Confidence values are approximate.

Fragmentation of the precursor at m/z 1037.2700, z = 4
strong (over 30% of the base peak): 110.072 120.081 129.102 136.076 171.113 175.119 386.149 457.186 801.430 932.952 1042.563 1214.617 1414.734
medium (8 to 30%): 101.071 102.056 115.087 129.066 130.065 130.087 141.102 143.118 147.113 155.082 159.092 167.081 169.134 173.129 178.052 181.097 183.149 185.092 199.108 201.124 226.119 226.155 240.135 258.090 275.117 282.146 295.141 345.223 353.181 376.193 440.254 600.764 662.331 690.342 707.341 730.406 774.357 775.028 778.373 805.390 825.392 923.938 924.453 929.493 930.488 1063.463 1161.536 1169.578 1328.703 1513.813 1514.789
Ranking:
1. PTPPSAPQEATEGSKVTEPSAPC[Carbamidomethyl]QALVSIGDLQATFHGIR with an M+1 precursor (confidence 80%)
2. PTPPSAPQ[Deamidated]EATEGSKVTEPSAPC[Carbamidomethyl]QALVSIGDLQATFHGIR (confidence 5%)
3. other (confidence 15%)
From protein: Serine/threonine-protein phosphatase 6 regulatory subunit 1 (PPP6R1, Q9UPN7)
Species: Homo sapiens
Measured neutral mass: 4145.051 Da (M+1 peak)
Assigned peaks, assuming the first: 175.119 y1 | 345.223 y3 | 730.406 y6 | 801.430 y7 | 929.493 y8 | 1042.563 y9 | 1214.617 y11 | 1414.734 y13 | 1513.813 y14 | 199.108 b2 | 181.097 b2-H2O | 171.113 a2 | 282.146 int. PPS | 353.181 int. PPSA | 386.149 int. PC[Carbamidomethyl]Q | 457.186 int. APC[Carbamidomethyl]Q | 101.071 Imm-Q | 102.056 Imm-E | 110.072 Imm-H | 120.081 Imm-F | 930.488 y8 13C

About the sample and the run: This one is from Homo sapiens. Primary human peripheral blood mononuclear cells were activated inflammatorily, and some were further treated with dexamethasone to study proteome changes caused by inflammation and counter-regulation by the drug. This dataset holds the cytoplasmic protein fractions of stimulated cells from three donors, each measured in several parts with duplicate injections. Experimental condition: material: peripheral blood mononuclear cells; treatment: inflammatory stimulation; extract: cytoplasmic protein fraction; method: Q Exactive, shotgun LC-MS/MS. Tandem mass spectra were obtained by HCD.